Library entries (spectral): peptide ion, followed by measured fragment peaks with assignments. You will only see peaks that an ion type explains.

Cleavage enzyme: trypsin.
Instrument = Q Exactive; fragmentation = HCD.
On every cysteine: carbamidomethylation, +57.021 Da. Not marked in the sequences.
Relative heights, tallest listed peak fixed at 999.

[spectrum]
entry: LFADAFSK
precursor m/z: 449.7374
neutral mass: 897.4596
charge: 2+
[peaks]
> 187.072 207 <internal AD>
> 191.118 189 <internal FA-CO>
> 207.113 45 <internal FS-CO>
> 216.134 231 <y2-H2O>
> 219.114 216 <internal FA>
> 233.165 999 <a2>
> 234.146 787 <y2>
> 235.108 61 <internal FS>
> 258.108 525 <internal ADA>
> 261.161 178 <b2>
> 334.140 443 <internal FAD>
> 363.204 46 <y3-H2O>
> 381.214 402 <y3>
> 405.179 188 <internal FADA>
> 421.172 40 <internal DAFS>
> 452.251 475 <y4>
> 567.275 221 <y5>
> 620.301 45 <y6-H2O>
> 638.315 588 <y6>
> 785.383 178 <y7>
Match confidence: near certain

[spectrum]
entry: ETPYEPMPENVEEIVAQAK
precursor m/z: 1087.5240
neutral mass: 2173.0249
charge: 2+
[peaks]
> 213.087 83 <b2-H2O>
> 231.097 62 <b2>
> 310.141 195 <b3-H2O>
> 341.146 276 <internal PEN>
> 343.164 51 <internal ENV>
> 358.142 43 <internal EPM>
> 362.171 149 <internal TPY>
> 372.156 53 <internal PYE-H2O>
> 390.167 999 <internal PYE>
> 417.247 218 <y4>
> 440.212 183 <internal PENV>
> 455.200 65 <internal EPMP>
> 487.220 60 <internal PYEP>
> 491.215 51 <b4>
> 516.316 192 <y5>
> 569.256 68 <internal PENVE>
> 602.248 49 <b5-H2O>
> 618.257 73 <internal PYEPM>
> 629.399 164 <y6>
> 663.849 236 <y12++>
> 758.443 89 <y7>
> 887.486 236 <y8>
> 986.557 67 <y9>
> 1100.609 69 <y10>
> 1326.688 540 <y12>
> 1554.770 428 <y14>
Match confidence: near certain

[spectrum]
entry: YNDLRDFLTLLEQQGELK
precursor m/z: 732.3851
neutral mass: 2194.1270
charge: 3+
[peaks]
> 187.071 211 <internal GE>
> 187.144 241 <internal LT-CO>
> 215.139 330 <internal LT>
> 243.134 184 <internal LE>
> 260.197 567 <y2>
> 297.120 154 <internal QGE-H2O>
> 315.130 249 <internal QGE>
> 371.229 150 <y3-H2O>
> 446.262 720 <y4>
> 557.296 320 <y5-NH3>
> 560.776 150 <b9-H2O++>
> 569.781 185 <b9++>
> 574.325 246 <y5>
> 684.367 274 <y6-H2O>
> 685.354 653 <y6-NH3>
> 702.376 483 <y6>
> 813.411 274 <y7-H2O>
> 814.403 214 <y7-NH3>
> 831.415 999 <y7>
> 896.424 349 <a7>
> 924.424 440 <b7>
> 944.507 828 <y8>
> 1037.507 420 <b8>
> 1057.590 190 <y9>
> 1110.559 195 <a9>
> 1138.561 687 <b9>
> 1223.651 346 <a10>
> 1251.643 434 <b10>
Match confidence: near certain

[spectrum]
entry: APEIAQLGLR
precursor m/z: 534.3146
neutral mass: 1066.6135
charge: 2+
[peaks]
> 199.108 288 <internal PE-CO>
> 200.104 79 <internal AQ>
> 215.140 73 <internal EI-CO>
> 227.103 439 <internal PE>
> 243.135 25 <internal EI>
> 271.177 24 <y2-NH3>
> 288.203 28 <y2>
> 298.141 246 <b3>
> 313.187 101 <internal IAQ>
> 328.198 64 <y3-NH3>
> 340.189 134 <internal PEI>
> 345.225 161 <y3>
> 370.211 26 <internal AQLG>
> 383.230 32 <a4>
> 411.225 43 <b4>
> 441.281 96 <y4-NH3>
> 458.308 190 <y4>
> 498.796 39 <y9++>
> 569.345 94 <y5-NH3>
> 586.366 247 <y5>
> 640.372 28 <y6-NH3>
> 657.405 999 <y6>
> 770.489 905 <y7>
> 881.520 161 <y8-H2O>
> 899.531 793 <y8>
> 996.586 88 <y9>
Match confidence: near certain